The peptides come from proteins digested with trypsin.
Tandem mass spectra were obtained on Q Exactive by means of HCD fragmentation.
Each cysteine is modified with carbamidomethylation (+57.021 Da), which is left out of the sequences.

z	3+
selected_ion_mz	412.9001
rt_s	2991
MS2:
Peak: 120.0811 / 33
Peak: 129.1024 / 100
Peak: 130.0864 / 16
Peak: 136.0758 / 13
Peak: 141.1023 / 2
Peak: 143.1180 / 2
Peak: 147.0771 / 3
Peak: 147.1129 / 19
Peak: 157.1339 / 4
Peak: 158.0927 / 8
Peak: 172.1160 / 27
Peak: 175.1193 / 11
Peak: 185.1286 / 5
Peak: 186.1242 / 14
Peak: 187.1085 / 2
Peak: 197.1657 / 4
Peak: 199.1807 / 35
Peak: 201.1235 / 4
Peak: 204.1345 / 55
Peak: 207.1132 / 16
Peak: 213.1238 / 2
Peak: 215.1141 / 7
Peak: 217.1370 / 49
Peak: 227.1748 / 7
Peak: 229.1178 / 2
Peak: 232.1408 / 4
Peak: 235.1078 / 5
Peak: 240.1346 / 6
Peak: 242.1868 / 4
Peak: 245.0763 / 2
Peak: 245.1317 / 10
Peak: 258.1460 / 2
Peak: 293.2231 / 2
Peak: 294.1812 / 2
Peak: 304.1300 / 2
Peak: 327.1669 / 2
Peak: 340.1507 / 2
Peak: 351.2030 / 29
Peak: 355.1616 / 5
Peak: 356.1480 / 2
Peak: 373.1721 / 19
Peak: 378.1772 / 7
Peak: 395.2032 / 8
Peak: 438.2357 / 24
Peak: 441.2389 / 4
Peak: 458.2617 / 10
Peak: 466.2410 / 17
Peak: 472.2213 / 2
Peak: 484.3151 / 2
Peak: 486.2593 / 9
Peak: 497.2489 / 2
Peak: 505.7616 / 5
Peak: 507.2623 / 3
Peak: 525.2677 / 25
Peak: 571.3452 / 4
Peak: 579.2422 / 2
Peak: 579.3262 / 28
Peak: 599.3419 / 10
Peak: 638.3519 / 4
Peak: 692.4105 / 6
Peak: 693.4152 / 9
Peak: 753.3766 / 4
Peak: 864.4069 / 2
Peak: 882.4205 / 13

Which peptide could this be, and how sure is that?
LIKEDLSSFGK (99%)

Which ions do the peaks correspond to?
120.08 is imm. F, 129.10 is y1-H2O, 130.09 is y1-NH3, 147.11 is y1, 186.12 is y2-H2O, 187.11 is y2-NH3, 199.18 is a2, 204.13 is y2, 227.17 is b2, 351.20 is y3, 355.16 is int. KED-H2O, 373.17 is int. KED, 438.24 is y4, 484.32 is b4, 486.26 is int. IKED, 497.25 is y9-NH3(2+), 505.76 is y9(2+), 525.27 is y5, 571.35 is a5, 599.34 is b5, 638.35 is y6, 753.38 is y7, 864.41 is y8-H2O, 882.42 is y8
Further peaks fit a co-eluting peptide: MLLAYGR/2 at m/z 412.23, with 175.12 is y1, 232.14 is y2, 245.13 is b2, 395.20 is y3, 466.24 is y4, 579.33 is y5, 692.41 is y6